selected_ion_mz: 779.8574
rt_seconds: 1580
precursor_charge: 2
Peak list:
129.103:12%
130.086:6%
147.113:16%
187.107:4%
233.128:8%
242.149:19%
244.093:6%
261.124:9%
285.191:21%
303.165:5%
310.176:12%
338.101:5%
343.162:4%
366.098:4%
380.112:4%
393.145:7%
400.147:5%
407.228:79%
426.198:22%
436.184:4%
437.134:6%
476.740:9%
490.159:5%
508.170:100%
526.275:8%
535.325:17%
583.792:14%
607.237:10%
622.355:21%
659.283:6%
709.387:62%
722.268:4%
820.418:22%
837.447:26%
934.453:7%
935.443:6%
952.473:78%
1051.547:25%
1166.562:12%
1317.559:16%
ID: AGIC(triox)DVDQSSKPYK - 90%
PTMs: trioxidation on C4 | Calculated monoisotopic mass: 1557.6981 Da | Precursor mass error: +1.4 ppm | Intensity explained: 90% | From protein: Pru domain-containing protein (SMACR_05728, A0A8S8ZEJ6) | Protein's organism: Sordaria macrospora | Observed mass: 1557.700 Da
Identified fragments: y1-H2O 129.103, y1-NH3 130.086, y1 147.113, PY-CO internal 233.128, b3 242.149, DQ internal 244.093, PY internal 261.124, SSK internal 303.165, y2 310.176, VDQ internal 343.162, C(triox)DV internal 366.098, IC(triox)D internal 380.112, b4 393.145, y3 407.228, GIC(triox)D internal 437.134, y8++ 476.740, b5-H2O 490.159, b5 508.170, y9++ 526.275, y4 535.325, y10++ 583.792, b6 607.237, y5 622.355, y11++ 659.283, y6 709.387, b7 722.268, y7-NH3 820.418, y7 837.447, y8-NH3 935.443, y8 952.473, y9 1051.547, y10 1166.562, y11 1317.559

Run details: Organism(s): Sordaria macrospora. Sample details: strain: R19027 (wild type); genotype: wild type; genome: PRJNA391581; material: mycelium; time: 7 days; medium: BMM liquid medium; method: trypsin digestion, pH 8. Protein digestion was performed with trypsin.